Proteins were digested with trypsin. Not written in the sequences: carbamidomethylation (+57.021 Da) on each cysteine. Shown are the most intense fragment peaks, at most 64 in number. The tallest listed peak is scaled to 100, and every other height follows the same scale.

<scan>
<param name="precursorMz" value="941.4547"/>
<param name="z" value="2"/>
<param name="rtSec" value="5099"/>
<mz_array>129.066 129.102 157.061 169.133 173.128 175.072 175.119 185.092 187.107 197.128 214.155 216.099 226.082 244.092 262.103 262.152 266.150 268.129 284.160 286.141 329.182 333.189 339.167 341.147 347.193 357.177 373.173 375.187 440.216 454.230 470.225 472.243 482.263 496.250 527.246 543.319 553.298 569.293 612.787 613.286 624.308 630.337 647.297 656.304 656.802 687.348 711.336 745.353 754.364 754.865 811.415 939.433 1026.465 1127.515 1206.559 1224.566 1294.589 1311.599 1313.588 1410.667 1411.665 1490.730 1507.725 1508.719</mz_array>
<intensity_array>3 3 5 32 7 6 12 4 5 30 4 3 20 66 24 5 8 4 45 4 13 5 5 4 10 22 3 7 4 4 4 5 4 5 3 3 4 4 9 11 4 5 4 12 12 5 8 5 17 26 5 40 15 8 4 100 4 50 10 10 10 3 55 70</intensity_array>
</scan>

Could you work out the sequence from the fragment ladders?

The precursor at m/z 941.4547, charge 2+, has a neutral mass of 1880.895 Da.

y series, C-terminal residue first, counted from water plus a proton (19.018):
y1 175.119: +156.101 = R
y2 262.152: +87.033 = S
y3 333.189: +71.037 = A
y4 496.250: +163.061 = Y
y5 624.308: +128.058 = Q
y6 711.336: +87.028 = S
y8 939.433: +228.097 = a mass that would fit D + L/I, or E + V, or M + P, or N + N
y9 1026.465: +87.032 = S
y10 1127.515: +101.050 = T
y11 1224.566: +97.051 = P
y12 1311.599: +87.033 = S
y13 1410.667: +99.068 = V
y14 1507.725: +97.058 = P
Subtracting the last y ion from MH+: 374.18 = a stretch of undetermined residues

b series, N-terminal residue first, counted from a proton (1.007):
b2 175.072: +174.065 = a mass that would fit S + S
b3 262.103: +87.031 = S
b4 375.187: +113.084 = L/I
b5 472.243: +97.056 = P

Together the steps give [174.065]SLPVSPTS[228.097]SQYASR, with each open stretch written as its mass. Any L could be I.

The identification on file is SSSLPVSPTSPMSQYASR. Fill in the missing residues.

Gap 174.065 -> SS (174.064)
Gap 228.097 -> PM (228.093)
Total: 1880.894 Da calculated, 1880.895 Da from the precursor.

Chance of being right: 99%
Ions assigned: 175.12 -> y1; 262.15 -> y2; 333.19 -> y3; 496.25 -> y4; 624.31 -> y5; 711.34 -> y6; 939.43 -> y8; 1026.47 -> y9; 1127.52 -> y10; 1224.57 -> y11; 612.79 -> y11(2+); 1311.60 -> y12; 656.30 -> y12(2+); 1410.67 -> y13; 1507.73 -> y14; 754.36 -> y14(2+); 175.07 -> b2; 262.10 -> b3; 375.19 -> b4; 472.24 -> b5; 1206.56 -> y11-H2O; 647.30 -> y12-H2O(2+); 745.35 -> y14-H2O(2+); 157.06 -> b2-H2O; 244.09 -> b3-H2O; 357.18 -> b4-H2O; 454.23 -> b5-H2O; 553.30 -> b6-H2O; 347.19 -> a4; 169.13 -> int PV-CO; 185.09 -> int SP; 187.11 -> int VS; 197.13 -> int PV; 216.10 -> int SQ; 266.15 -> int PVS-H2O; 268.13 -> int SPT-H2O; 284.16 -> int PVS; 286.14 -> int SPT; 373.17 -> int SPTS; 482.26 -> int PVSPT; 569.29 -> int PVSPTS; 613.29 -> y11(2+) isotope; 656.80 -> y12(2+) isotope; 754.87 -> y14(2+) isotope; 1411.67 -> y13 isotope; 1508.72 -> y14 isotope